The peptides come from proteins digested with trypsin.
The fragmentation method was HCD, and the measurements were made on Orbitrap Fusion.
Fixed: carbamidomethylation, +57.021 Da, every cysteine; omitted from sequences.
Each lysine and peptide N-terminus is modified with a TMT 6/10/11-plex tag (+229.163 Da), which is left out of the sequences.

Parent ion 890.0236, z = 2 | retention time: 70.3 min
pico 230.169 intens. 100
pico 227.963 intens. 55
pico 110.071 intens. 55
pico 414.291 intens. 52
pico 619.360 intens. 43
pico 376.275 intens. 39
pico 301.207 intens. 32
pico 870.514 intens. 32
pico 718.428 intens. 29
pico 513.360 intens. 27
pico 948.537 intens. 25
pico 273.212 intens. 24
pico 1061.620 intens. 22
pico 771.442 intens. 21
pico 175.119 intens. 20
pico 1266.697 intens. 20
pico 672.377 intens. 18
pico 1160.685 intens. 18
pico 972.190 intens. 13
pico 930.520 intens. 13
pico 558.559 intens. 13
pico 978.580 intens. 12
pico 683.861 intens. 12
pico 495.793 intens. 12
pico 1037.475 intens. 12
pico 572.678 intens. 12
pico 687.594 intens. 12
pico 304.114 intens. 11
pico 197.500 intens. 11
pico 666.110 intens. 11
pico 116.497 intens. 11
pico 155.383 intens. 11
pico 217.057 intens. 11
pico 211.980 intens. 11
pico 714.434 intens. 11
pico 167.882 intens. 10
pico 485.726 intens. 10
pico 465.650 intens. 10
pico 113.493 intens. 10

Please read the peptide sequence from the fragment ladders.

Precursor (2+) at m/z 890.0236: neutral mass 1778.033 Da.

y ladder, read from the C-terminal end, beginning with water plus a proton (19.018):
y1 376.275: +357.257 = K(+229.16)
y(n) 619.360: +243.085 = possibly D + Q, or E + N, or G + W (order not shown)
y(n) 718.428: +99.068 = V
y(n) 978.580: +260.152 = possibly F + L/I (order not shown)
y(n) 1266.697: +288.117 = a gap that this step does not resolve
From the end of the y ladder to the whole peptide (MH+): 512.34 = a gap that this step does not resolve

The b-ion series, read from the N-terminus, with a start of 1.007 (one proton):
b1 301.207: +300.200 = A with the terminal +229.16
b2 414.291: +113.084 = L/I
b3 513.360: +99.069 = V
b5 714.434: +201.074 = possibly N + S (order not shown)
b7 948.537: +234.103 = possibly A + Y, or F + S, or H + P (order not shown)
b8 1061.620: +113.083 = L/I
b9 1160.685: +99.065 = V

Joining the ladders at b 714.434 and y 978.580: 87.03 = S
Joining the ladders at b 948.537 and y 978.580: 147.07 = F

That gives ALV[201.074 Da]SFLV[243.085 Da]K; these steps do not settle the rest. L stands for leucine or isoleucine, which have the same mass.

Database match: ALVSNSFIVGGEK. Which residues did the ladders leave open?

SN accounts for the 201.074 gap (calc. 201.075).
GGE accounts for the 243.085 gap (calc. 243.086).
Its calculated mass is 1778.034 Da, and the precursor gives 1778.033.

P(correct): 99%
Ion assignments: 376.28 (y1), 619.36 (y4), 718.43 (y5), 978.58 (y7), 1266.70 (y10), 301.21 (b1), 414.29 (b2), 513.36 (b3), 714.43 (b5), 948.54 (b7), 1061.62 (b8), 1160.69 (b9), 930.52 (b7-H2O), 273.21 (a1), 230.17 (intact tag)